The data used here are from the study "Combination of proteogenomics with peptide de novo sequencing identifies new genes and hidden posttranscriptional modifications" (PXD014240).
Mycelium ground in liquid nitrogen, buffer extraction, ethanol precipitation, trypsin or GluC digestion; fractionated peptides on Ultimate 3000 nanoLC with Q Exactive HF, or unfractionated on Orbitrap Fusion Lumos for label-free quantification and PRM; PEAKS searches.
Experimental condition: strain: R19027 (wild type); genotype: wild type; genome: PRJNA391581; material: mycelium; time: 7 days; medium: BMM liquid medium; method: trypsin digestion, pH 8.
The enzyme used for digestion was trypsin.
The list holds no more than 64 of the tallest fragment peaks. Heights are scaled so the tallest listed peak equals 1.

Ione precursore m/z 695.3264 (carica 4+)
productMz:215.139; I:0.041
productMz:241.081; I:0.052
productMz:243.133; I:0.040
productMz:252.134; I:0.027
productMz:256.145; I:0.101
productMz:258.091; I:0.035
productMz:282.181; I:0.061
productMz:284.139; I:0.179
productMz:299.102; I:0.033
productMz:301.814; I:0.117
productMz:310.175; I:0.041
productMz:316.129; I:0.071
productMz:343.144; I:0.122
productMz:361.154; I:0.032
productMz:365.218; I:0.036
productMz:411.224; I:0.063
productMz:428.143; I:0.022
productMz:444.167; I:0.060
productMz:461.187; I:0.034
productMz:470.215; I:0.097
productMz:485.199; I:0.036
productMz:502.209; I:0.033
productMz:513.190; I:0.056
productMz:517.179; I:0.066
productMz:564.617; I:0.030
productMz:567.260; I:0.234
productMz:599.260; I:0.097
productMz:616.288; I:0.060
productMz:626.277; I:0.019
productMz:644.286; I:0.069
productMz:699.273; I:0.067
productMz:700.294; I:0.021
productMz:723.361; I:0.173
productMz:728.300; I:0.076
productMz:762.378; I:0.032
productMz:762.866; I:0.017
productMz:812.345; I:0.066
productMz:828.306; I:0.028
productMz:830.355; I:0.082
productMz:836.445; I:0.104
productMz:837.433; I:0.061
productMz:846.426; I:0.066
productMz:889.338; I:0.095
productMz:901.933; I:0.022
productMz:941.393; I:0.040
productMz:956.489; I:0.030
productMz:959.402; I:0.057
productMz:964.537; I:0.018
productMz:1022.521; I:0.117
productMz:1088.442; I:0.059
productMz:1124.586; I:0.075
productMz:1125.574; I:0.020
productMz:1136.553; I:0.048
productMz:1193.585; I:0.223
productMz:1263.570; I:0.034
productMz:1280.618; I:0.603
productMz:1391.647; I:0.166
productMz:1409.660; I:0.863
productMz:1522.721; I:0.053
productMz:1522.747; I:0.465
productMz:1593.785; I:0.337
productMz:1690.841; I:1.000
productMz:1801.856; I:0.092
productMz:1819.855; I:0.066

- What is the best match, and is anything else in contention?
  ISC[+57.0215]PWWEEPAIESGNWLRPC[+57.0215]YK
Confidence: 0.99
Other candidates: none

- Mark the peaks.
  310.175: y2, 567.260: y4, 723.361: y5, 836.445: y6, 1022.521: y7, 1136.553: y8, 1193.585: y9, 1280.618: y10, 1409.660: y11, 1522.747: y12, 1593.785: y13, 1690.841: y14, 1819.855: y15, 361.154: b3, 644.286: b5, 830.355: b6, 959.402: b7, 1088.442: b8, 1391.647: y11-H2O, 1801.856: y15-H2O, 901.933: y15-NH3++, 343.144: b3-H2O, 626.277: b5-H2O, 812.345: b6-H2O, 941.393: b7-H2O, 616.288: a5, 215.139: internal-IE-CO, 243.133: internal-IE, 256.145: internal-PW-CO, 258.091: internal-C[+57.0215]P, 282.181: internal-PAI, 284.139: internal-PW, 316.129: internal-WE, 411.224: internal-EPAI, 444.167: internal-C[+57.0215]PW, 470.215: internal-PWW, 502.209: internal-WWE, 599.260: internal-PWWE, 728.300: internal-PWWEE

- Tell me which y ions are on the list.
  y2, y4, y5, y6, y7, y8, y9, y10, y11, y12, y13, y14 and y15.